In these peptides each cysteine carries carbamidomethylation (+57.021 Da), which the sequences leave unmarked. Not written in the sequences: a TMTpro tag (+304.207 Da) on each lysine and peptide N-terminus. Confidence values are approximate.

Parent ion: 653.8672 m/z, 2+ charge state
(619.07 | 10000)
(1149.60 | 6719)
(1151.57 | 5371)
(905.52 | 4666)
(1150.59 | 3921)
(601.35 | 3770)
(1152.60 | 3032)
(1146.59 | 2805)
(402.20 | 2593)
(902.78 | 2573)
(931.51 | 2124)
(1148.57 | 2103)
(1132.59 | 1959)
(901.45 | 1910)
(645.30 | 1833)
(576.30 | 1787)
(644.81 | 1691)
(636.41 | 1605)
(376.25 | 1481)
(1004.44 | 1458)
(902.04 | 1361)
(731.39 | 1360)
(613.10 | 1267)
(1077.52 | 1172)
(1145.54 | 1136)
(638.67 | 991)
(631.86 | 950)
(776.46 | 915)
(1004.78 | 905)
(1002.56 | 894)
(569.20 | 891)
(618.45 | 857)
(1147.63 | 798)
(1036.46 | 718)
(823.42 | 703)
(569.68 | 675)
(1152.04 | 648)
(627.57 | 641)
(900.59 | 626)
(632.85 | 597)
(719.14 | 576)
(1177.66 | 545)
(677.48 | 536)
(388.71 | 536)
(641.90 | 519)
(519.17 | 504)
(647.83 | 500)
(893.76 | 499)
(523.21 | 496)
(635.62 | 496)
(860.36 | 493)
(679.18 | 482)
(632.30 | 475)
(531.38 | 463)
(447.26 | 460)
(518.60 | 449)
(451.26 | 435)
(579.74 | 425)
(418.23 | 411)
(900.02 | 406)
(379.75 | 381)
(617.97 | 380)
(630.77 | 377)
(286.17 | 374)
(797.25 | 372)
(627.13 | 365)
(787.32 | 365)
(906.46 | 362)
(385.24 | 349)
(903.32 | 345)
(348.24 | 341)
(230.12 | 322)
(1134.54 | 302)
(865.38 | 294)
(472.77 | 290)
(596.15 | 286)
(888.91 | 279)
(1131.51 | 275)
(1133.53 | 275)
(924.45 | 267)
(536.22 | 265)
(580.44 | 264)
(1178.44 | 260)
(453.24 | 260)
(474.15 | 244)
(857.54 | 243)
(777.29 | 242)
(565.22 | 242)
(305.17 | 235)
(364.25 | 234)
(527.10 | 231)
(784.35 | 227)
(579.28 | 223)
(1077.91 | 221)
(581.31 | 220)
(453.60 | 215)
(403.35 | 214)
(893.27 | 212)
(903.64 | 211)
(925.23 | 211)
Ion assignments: 402.20 y3 +VQR; 731.39 y6 +TVE; 860.36 y7 +E; 931.51 y8 +A; 376.25 b1 +A; 447.26 b2 +A; 576.30 b3 +E; 677.48 b4 +T; 776.46 b5 +V; 905.52 b6 +E; 1004.44 b7 +V; 1132.59 b8 +Q; 286.17 y2-NH3; 385.24 y3-NH3; 348.24 a1; 644.81 precursor-H2O^2; 403.35 y3 iso1; 777.29 b5 iso1; 906.46 b6 iso1; 1133.53 b8 iso1
Hits: {"AAETVEVQR": "very strong, 99%"}
Theoretical neutral mass: 1305.7213 Da
Precursor mass error: -1.1 ppm
Explained intensity: 23%
Bonds covered: 8 of 8
From protein: DUF2344 domain-containing protein (KY5_2716c, A0A291Q8I3)
Position in protein: 134-142
Order not shown by the fragments: none

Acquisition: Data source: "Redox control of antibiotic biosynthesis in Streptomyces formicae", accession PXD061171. The analysed material came from Streptomyces formicae. Proteins were subjected to digestion with trypsin. Instrument = Orbitrap Eclipse; fragmentation = CID. Fragment m/z values are accurate only to about 0.5.